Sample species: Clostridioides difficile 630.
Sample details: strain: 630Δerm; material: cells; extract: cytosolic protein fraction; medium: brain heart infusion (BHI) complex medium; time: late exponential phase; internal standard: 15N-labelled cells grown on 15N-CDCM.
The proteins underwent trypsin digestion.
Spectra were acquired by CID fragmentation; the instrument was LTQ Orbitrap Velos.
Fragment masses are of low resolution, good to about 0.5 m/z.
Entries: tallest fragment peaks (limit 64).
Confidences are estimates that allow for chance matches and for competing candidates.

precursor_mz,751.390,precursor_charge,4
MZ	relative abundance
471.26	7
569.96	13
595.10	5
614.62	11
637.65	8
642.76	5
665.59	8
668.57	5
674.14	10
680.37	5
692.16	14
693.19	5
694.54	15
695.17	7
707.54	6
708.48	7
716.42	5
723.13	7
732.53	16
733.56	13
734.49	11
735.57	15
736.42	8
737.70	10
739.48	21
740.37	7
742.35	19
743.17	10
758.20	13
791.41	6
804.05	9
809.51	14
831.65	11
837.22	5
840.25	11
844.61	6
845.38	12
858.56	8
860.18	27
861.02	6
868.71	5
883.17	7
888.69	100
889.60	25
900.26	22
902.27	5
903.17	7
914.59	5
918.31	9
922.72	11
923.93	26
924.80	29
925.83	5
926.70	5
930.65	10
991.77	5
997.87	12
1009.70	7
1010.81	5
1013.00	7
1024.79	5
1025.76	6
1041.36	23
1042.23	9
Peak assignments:
ion	m/z
y11++	674.14
y13++	758.20
y14++	831.65
y15++	860.18
y16++	888.69
y17++	923.93
y18++	997.87
y19++	1041.36
y19+++	694.54
b4+	471.26
b7+	809.51
b8+	922.72
b9+	1009.70
b9+ 13C	1010.81
Possible peptides: {"LTQQPQIISFAGGM[Oxidation]PAPELFPVEEMKK": 0.80, "LTQQPQIISFAGGMPAPELFPVEEM[Oxidation]KK": 0.10}
Protein match: Aminotransferase (CD630_36640, Q181R8) | Protein positions: 23-49 | Taxon: Clostridioides difficile | Observed mass: 3001.531 Da